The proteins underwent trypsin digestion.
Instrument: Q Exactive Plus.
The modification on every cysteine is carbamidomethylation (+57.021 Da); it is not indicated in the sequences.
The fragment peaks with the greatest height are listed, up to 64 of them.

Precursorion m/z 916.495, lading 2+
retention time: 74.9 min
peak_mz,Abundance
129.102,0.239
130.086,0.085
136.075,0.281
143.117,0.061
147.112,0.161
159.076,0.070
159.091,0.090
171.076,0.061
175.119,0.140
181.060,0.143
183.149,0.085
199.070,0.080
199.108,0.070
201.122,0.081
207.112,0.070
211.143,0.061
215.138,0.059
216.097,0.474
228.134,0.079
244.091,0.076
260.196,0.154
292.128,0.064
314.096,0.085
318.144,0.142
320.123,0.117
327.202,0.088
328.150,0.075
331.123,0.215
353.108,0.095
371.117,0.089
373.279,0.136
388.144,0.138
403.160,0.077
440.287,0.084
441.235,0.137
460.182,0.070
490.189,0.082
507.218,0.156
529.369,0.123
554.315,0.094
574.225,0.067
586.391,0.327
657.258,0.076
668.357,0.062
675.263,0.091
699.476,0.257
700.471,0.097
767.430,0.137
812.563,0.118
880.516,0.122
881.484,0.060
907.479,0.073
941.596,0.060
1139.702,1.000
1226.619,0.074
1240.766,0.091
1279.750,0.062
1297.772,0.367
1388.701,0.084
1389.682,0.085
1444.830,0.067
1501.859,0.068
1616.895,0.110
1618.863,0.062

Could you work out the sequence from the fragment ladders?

The neutral mass of the precursor (m/z 916.495, 2+) is 1830.975 Da.

y series | from C-terminus | start H2O + H+ (19.018):
y1 147.112: +128.094 = K
y2 260.196: +113.084 = L/I
y3 373.279: +113.083 = L/I
y? 529.369: +156.090 = a gap that may be R, or G + V (this step gives no order)
y? 586.391: +57.022 = G
y? 699.476: +113.085 = L/I
y? 812.563: +113.087 = L/I
y? 941.596: +129.033 = E
y? 1139.702: +198.106 = a gap that may be P + T (this step gives no order)
y? 1240.766: +101.064 = T
y? 1297.772: +57.006 = G
y? 1444.830: +147.058 = F
y? 1501.859: +57.029 = G
y? 1616.895: +115.036 = D
Remainder from the last y ion to MH+: 215.09 = a gap that may be N + T, or Q + S (this step gives no order)

Reading from the N-terminal end, the b series starts at a proton (1.007):
b2 216.097: +215.090 = a gap that may be N + T, or Q + S (this step gives no order)
b3 331.123: +115.026 = D
b4 388.144: +57.021 = G

These singly charged ions give only part of the sequence: [215.090 Da]DGFGT[198.106 Da]ELLG[156.090 Da]LLK. Read L as L or I.

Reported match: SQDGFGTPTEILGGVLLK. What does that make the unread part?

215.090 Da is SQ, whose residues add up to 215.091.
198.106 Da is PT, whose residues add up to 198.100.
156.090 Da is GV, whose residues add up to 156.090.
The peptide's calculated mass is 1830.973 Da.

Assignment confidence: 99%
Fragment ions:
1139.702: y11
216.097: b2
1297.772: y13
586.391: y6
699.476: y7
129.102: y1-H2O
331.123: b3
147.112: y1
260.196: y2
388.144: b4
441.235: int. PTEI
373.279: y3
529.369: y5
812.563: y8
320.123: int. DGF
1616.895: y16
554.315: int. PTEIL
675.263: b7-H2O
1240.766: y12
371.117: b4-NH3
327.202: int. LGGV
314.096: b3-NH3
130.086: y1-NH3
199.070: b2-NH3
228.134: int. LGG
244.091: int. QD
328.150: int. PTE
907.479: prec-H2O++
199.108: int. TP
159.076: int. GT
1501.859: y15
1444.830: y14
574.225: b6-H2O
1279.750: y13-H2O
941.596: y9